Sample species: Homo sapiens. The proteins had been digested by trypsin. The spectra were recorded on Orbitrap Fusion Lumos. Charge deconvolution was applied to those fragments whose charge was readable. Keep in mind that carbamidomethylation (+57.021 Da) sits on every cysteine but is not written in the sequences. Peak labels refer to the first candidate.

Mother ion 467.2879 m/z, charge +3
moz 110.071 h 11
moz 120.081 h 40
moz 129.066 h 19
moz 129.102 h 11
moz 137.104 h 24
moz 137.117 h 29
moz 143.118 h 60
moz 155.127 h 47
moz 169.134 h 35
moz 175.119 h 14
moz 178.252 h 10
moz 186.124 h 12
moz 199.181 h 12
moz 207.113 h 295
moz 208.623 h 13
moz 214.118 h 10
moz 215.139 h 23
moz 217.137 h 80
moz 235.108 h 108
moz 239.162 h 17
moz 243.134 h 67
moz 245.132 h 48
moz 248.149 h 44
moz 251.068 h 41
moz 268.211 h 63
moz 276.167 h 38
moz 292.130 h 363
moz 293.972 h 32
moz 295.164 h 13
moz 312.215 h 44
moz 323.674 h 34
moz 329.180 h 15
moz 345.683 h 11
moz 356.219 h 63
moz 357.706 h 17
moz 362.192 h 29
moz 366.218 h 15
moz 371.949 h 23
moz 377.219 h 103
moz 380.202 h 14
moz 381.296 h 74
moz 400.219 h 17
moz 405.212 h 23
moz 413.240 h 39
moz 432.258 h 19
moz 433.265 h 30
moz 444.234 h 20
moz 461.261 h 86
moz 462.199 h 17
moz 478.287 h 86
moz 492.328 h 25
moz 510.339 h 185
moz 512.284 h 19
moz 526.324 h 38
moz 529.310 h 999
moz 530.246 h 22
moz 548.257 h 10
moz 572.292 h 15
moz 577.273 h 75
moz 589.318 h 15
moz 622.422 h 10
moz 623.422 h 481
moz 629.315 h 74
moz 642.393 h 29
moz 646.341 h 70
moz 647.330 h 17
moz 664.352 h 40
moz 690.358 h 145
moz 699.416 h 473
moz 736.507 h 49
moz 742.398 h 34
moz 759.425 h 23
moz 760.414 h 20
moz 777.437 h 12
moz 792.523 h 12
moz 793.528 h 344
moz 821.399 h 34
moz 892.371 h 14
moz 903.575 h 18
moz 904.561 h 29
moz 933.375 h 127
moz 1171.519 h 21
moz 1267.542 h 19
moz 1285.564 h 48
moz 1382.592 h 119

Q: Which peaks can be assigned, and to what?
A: 155.127 is y1 +K[Label:13C(6)15N(2)], 268.211 is y2 +L, 381.296 is y3 +I, 510.339 is y4 +E, 623.422 is y5 +I, 312.215 is y5++, 736.507 is y6 +I, 793.528 is y7 +G, 380.202 is b3 +EK[Label:13C(6)15N(2)]N, 664.352 is b6 +VQG, 777.437 is b7 +I, 137.117 is y1-H2O, 492.328 is y4-H2O, 903.575 is y8-H2O, 904.561 is y8-NH3, 248.149 is b2-H2O, 362.192 is b3-H2O, 461.261 is b4-H2O, 589.318 is b5-H2O, 295.164 is b5-H2O++, 646.341 is b6-H2O, 647.330 is b6-NH3, 323.674 is b6-H2O++, 759.425 is b7-H2O, 760.414 is b7-NH3, 356.219 is internal IIE, 413.240 is internal GIIE, 478.287 is internal K[Label:13C(6)15N(2)]NVQ

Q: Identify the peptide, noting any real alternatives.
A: EK[Label:13C(6)15N(2)]NVQGIIEILK[Label:13C(6)15N(2)], 99%

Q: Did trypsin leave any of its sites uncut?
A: None were missed.